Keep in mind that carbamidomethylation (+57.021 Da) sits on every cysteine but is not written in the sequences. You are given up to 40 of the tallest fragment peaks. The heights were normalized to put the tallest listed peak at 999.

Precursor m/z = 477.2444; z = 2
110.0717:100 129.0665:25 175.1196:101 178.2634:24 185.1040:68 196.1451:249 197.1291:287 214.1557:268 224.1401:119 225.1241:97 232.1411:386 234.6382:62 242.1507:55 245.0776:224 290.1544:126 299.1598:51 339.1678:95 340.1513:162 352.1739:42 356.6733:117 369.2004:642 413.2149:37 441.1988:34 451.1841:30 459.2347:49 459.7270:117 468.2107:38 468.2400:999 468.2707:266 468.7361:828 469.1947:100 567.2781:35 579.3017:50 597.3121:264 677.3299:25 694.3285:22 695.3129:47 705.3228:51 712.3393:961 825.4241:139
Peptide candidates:
1. QLDEVHGR [99%]
Elemental formula: C39H64N14O14
Intensity explained: 88%
Bonds covered: 7 of 7
Neutral mass: 952.474 Da
Residues whose order the peaks leave open: none
Matched peaks:
- Imm-H, 110.0717
- y_1, 175.1196
- a_2, 214.1557
- b_2-H2O, 224.1401
- b_2-NH3, 225.1241
- y_2, 232.1411
- y_4++, 234.6382
- b_2, 242.1507
- int(DE), 245.0776
- y_5-H2O++, 290.1544
- y_5++, 299.1598
- b_3-H2O, 339.1678
- b_3-NH3, 340.1513
- y_3-NH3, 352.1739
- y_6++, 356.6733
- y_3, 369.2004
- y_7++, 413.2149
- b_4-H2O, 468.2107
- p-H2O++, 468.2400
- y_4, 468.2707
- p-NH3++, 468.7361
- b_4-NH3, 469.1947
- b_5-H2O, 567.2781
- y_5-H2O, 579.3017
- y_5, 597.3121
- y_6-H2O, 694.3285
- y_6-NH3, 695.3129
- b_6-NH3, 705.3228
- y_6, 712.3393
- y_7, 825.4241

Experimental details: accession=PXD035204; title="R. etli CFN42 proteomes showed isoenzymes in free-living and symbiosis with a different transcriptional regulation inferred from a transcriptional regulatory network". Taxonomy: Rhizobium etli CFN 42. Conditions of this sample: strain: CFN42; material: free-living cells; setting: free-living culture; time: 6 h growth; medium: minimal medium with ammonium chloride and succinate. Proteolytic enzyme: trypsin. Mass spectrometer: LTQ. Fragmentation method: HCD.